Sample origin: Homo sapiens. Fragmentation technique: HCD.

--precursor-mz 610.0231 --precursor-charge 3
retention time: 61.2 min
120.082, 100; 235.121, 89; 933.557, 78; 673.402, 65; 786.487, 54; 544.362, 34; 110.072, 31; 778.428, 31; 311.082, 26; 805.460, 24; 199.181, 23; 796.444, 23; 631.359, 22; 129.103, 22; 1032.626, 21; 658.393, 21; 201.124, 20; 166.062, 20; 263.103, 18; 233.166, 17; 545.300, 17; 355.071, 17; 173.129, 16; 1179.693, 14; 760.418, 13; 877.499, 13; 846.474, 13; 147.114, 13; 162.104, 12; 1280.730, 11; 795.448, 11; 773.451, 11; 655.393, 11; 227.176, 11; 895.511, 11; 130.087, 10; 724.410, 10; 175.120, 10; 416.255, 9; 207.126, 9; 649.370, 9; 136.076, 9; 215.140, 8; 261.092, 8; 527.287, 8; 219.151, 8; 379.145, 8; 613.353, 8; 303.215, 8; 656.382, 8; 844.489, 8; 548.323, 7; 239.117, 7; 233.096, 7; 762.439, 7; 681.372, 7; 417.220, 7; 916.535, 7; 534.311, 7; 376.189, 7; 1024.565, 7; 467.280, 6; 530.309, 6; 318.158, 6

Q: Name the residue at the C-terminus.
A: Lysine [K].

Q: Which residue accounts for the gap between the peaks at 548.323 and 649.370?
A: The separation is 101.047, consistent with threonine (T) at residue mass 101.048.

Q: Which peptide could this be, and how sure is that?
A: PHTVLTFVFLEQLRK (0.98)

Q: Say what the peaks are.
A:
| m/z | ion |
|---|---|
| 120.08 | imm(F) |
| 235.12 | b2 |
| 933.56 | y7 |
| 673.40 | y5 |
| 786.49 | y6 |
| 544.36 | y4 |
| 110.07 | imm(H) |
| 778.43 | b7-H2O |
| 796.44 | b7 |
| 631.36 | b6-H2O |
| 129.10 | y1-H2O |
| 1032.63 | y8 |
| 201.12 | internal TV |
| 173.13 | internal TV-CO |
| 1179.69 | y9 |
| 877.50 | b8-H2O |
| 147.11 | y1 |
| 655.39 | y5-H2O |
| 895.51 | b8 |
| 130.09 | y1-NH3 |
| 207.13 | a2 |
| 649.37 | b6 |
| 215.14 | internal LT |
| 303.22 | y2 |
| 656.38 | y5-NH3 |
| 548.32 | b5 |
| 239.12 | internal HT |
| 916.54 | y7-NH3 |
| 1024.57 | b9-H2O |
| 467.28 | y7++ |
| 530.31 | b5-H2O |
| 318.16 | b3-H2O |

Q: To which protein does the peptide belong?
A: Mitochondrial dicarboxylate carrier (SLC25A10, Q9UBX3), residues 265 to 279.